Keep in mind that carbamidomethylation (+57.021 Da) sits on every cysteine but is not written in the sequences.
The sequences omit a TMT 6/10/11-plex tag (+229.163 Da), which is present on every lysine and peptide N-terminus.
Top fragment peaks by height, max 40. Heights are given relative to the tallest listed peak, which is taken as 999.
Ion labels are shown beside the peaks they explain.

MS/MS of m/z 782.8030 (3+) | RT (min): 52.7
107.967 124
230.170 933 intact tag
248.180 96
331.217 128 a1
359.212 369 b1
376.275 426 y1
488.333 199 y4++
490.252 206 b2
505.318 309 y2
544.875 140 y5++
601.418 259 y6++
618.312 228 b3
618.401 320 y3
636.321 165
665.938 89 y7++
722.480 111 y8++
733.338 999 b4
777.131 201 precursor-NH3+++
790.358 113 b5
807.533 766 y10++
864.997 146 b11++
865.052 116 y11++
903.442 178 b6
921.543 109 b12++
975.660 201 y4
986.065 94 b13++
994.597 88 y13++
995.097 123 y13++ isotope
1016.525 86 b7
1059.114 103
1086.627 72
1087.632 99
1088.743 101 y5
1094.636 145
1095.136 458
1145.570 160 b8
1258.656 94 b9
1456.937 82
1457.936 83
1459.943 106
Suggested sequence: EMQDGILELIKIEK (99%)
Molecular formula: C97[13C]12H187N20[15N]3O30S | Theoretical neutral mass: 2345.3849 Da | Precursor error: +1.0 ppm | Share of listed intensity explained: 83% | Cleavages seen: 13 of 13 | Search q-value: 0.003 | Protein: Arginine kinase (Q9NH48) | Position in protein: 341-354 | Order not fixed by the main ion series: none

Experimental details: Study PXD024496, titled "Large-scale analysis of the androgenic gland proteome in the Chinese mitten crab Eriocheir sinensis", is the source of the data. Source organism: Eriocheir sinensis. Recorded for this sample: material: androgenic gland. The enzyme used for digestion was trypsin. The instrument was Q Exactive HF, and the fragmentation method was HCD.